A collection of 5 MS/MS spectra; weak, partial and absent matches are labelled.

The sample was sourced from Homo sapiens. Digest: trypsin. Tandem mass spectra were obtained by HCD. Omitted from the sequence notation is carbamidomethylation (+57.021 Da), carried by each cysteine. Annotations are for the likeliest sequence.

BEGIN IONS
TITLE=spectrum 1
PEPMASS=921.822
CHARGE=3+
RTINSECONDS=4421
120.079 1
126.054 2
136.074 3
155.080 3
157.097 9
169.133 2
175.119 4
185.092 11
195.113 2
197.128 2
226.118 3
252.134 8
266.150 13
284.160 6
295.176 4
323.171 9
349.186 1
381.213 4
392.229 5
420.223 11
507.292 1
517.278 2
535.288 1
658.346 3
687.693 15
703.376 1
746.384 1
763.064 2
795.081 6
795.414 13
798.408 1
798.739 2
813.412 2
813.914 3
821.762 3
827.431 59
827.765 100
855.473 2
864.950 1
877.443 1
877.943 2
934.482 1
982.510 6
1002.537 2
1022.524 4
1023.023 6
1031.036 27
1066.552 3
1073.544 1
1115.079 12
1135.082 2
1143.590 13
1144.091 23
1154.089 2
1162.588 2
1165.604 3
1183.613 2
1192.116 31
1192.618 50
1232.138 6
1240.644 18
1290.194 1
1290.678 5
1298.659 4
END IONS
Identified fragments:
120.08,imm F
136.07,imm Y
157.10,a(2)
175.12,y(1)
185.09,b(2)
226.12,int. GPA
252.13,int. PPG
266.15,b(3)-H2O
284.16,b(3)
323.17,int. PGPA
349.19,int. PPGP
381.21,b(4)
420.22,int. PPGPA
507.29,a(6)
517.28,y(9)++
535.29,b(6)
658.35,y(12)++
703.38,b(8)
746.38,int. PPLQFY
813.41,y(14)++
813.91,y(14)++ isotope
827.43,y(23)+++
827.77,y(23)+++ isotope
877.44,y(15)++
877.94,y(15)++ isotope
982.51,y(17)++
1022.52,y(18)-NH3++
1023.02,y(18)-NH3++ isotope
1031.04,y(18)++
1066.55,y(19)++
1073.54,y(10)-NH3
1115.08,y(20)++
1135.08,y(21)-NH3++
1143.59,y(21)++
1144.09,y(21)++ isotope
1183.61,y(22)-NH3++
1192.12,y(22)++
1192.62,y(22)++ isotope
1232.14,y(23)-NH3++
1240.64,y(23)++
1298.66,y(12)-NH3
Likeliest peptide: SPVPPGPAPPLQFYPQGPRFSVQGSR
Probability correct: 0.99
Theoretical neutral mass: 2762.4293 Da
Cleavages seen: 13 of 25
Residues the ladder does not order: S1-P2, P10-L11, F13-Y14, P15-G17, P18-S25

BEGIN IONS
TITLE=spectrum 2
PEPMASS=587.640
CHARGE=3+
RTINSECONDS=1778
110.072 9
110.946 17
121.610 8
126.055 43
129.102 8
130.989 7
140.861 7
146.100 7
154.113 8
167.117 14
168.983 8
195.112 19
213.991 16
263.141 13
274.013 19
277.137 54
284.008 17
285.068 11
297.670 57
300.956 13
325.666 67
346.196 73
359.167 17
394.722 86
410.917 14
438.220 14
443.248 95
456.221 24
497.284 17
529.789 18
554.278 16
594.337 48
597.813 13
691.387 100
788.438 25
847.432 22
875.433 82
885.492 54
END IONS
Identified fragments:
167.12,int. PP-CO
195.11,int. PP
277.14,b(5)++
297.67,y(5)++
325.67,b(6)++
346.20,y(6)++
359.17,b(3)
394.72,y(7)++
438.22,b(8)++
443.25,y(8)++
456.22,b(4)
497.28,y(4)
594.34,y(5)
691.39,y(6)
788.44,y(7)
875.43,b(8)
885.49,y(8)
Likeliest peptide: SRDPPPPQPPPPPPQR isolated at M+1
Probability correct: 0.90
Theoretical neutral mass: 1758.9166 Da
Cleavages seen: 9 of 15
Residues the ladder does not order: S1-D3, P7-Q8, P13-R16

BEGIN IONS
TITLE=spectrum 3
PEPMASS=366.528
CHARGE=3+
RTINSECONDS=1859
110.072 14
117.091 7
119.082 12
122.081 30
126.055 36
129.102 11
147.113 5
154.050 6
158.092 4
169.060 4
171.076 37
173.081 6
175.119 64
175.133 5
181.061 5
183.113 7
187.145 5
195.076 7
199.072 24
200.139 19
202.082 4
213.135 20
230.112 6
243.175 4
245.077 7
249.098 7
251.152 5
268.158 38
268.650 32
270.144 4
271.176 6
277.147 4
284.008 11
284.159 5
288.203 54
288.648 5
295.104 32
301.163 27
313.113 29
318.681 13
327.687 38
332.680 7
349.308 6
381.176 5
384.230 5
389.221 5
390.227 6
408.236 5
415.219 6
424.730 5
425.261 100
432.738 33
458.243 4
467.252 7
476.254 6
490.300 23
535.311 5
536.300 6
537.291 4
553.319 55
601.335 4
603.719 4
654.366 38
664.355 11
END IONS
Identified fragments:
110.07,imm H
158.09,y(1)-NH3
175.12,y(1)
199.07,b(2)-H2O
202.08,int. SN
213.14,y(3)++
230.11,int. TQ
251.15,int. HL
268.65,y(4)-NH3++
271.18,y(2)-NH3
288.20,y(2)
313.11,b(3)-H2O
318.68,y(5)-H2O++
327.69,y(5)++
384.23,y(6)++
408.24,y(3)-NH3
425.26,y(3)
432.74,y(7)-NH3++
476.25,y(8)-NH3++
535.31,y(4)-H2O
553.32,y(4)
654.37,y(5)
Likeliest peptide: Q(deam)SNLTQHLR
Probability correct: 0.70
Close rivals: QSN(deam)LTQHLR, 0.30

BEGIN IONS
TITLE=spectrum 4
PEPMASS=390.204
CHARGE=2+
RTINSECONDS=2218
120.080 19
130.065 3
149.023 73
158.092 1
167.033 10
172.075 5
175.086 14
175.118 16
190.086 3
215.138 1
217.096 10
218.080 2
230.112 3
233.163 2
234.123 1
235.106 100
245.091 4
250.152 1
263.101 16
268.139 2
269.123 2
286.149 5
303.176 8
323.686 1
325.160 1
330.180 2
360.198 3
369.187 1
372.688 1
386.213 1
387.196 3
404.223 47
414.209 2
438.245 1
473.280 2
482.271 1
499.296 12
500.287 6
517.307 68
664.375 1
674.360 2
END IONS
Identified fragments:
120.08,imm F
158.09,y(1)-NH3
175.12,y(1)
215.14,int. LT
230.11,int. TQ
235.11,a(2)
245.09,b(2)-H2O
250.15,y(4)-H2O++
263.10,b(2)
286.15,y(2)-NH3
303.18,y(2)
323.69,y(5)-H2O++
386.21,y(3)-H2O
387.20,y(3)-NH3
404.22,y(3)
499.30,y(4)-H2O
517.31,y(4)
664.38,y(5)
Likeliest peptide: N(deam)FLTQR
Probability correct: 0.99
Theoretical neutral mass: 778.3974 Da
Cleavages seen: 5 of 5
Residues the ladder does not order: none

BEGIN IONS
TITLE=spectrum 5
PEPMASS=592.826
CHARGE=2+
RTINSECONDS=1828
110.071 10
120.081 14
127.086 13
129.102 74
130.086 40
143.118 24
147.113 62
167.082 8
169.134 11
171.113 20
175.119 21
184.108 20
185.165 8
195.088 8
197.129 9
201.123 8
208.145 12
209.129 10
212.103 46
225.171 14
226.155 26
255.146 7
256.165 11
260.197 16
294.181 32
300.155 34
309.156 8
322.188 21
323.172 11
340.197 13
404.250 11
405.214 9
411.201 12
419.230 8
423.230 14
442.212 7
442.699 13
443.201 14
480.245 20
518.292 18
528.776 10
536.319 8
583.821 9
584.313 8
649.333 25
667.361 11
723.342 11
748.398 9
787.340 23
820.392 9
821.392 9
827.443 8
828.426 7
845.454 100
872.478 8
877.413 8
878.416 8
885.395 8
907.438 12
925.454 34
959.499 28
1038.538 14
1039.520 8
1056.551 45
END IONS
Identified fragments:
129.10,y(1)-H2O
130.09,y(1)-NH3
147.11,y(1)
169.13,int. PV-CO
184.11,int. PN-CO
197.13,int. PV
201.12,int. SI
208.15,b(2)-H2O
209.13,b(2)-NH3
212.10,int. PN
226.16,b(2)
260.20,y(2)
309.16,int. PNP
322.19,b(3)-H2O
323.17,b(3)-NH3
340.20,b(3)
404.25,y(4)
411.20,b(8)-NH3++
423.23,y(8)++
442.21,int. NPVM
518.29,y(5)
528.78,y(10)++
536.32,b(5)
583.82,p-H2O++
584.31,p-NH3++
649.33,y(6)
667.36,b(6)
748.40,y(7)
821.39,b(8)-NH3
827.44,y(8)-H2O
828.43,y(8)-NH3
845.45,y(8)
907.44,b(9)-H2O
925.45,b(9)
959.50,y(9)
1038.54,b(10)
1039.52,y(10)-NH3
1056.55,y(10)
Likeliest peptide: KPNPVMNGSIK
Probability correct: 0.99
Theoretical neutral mass: 1183.6383 Da
Cleavages seen: 9 of 10
Residues the ladder does not order: G8-S9